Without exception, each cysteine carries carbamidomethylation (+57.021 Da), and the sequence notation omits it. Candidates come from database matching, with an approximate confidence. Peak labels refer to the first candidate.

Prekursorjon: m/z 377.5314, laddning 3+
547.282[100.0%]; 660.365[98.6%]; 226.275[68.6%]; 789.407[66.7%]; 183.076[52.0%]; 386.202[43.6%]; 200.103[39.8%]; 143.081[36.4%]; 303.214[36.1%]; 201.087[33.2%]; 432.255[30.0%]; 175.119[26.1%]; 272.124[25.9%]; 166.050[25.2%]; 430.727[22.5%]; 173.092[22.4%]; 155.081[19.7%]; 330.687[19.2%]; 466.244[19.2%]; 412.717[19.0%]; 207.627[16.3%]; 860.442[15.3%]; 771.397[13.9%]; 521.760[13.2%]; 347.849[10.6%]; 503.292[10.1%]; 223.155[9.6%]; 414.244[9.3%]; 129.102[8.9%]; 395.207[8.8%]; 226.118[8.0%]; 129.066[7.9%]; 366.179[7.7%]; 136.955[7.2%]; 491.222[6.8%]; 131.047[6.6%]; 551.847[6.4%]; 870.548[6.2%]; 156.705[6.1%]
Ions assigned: int. AA 143.081, int. AE-CO 173.092, y1+ 175.119, b2-NH3+ 183.076, b2+ 200.103, int. AE 201.087, y3-H2O++ 207.627, int. AAE 272.124, y2+ 303.214, y5++ 330.687, y6-H2O++ 386.202, y6++ 395.207, y3-H2O+ 414.244, y7++ 430.727, y3+ 432.255, y8++ 466.244, y9-NH3++ 521.760, y4+ 547.282, y5+ 660.365, y6-H2O+ 771.397, y6+ 789.407, y7+ 860.442
Peptide: AQAAEIDEKR [almost certain]
PTMs: none
Elemental formula: C46H79N15O18
Share of listed intensity explained: 76%
Backbone bonds with an ion: 8 of 9
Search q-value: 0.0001
Taxon: Chlamydomonas reinhardtii

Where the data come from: The study covers Synechocystis sp. PCC 6803 and Chlamydomonas reinhardtii. Experimental condition: extract: co-immunoprecipitation eluate, in-gel trypsin digest. Digestion: trypsin. Precursors were fragmented using HCD.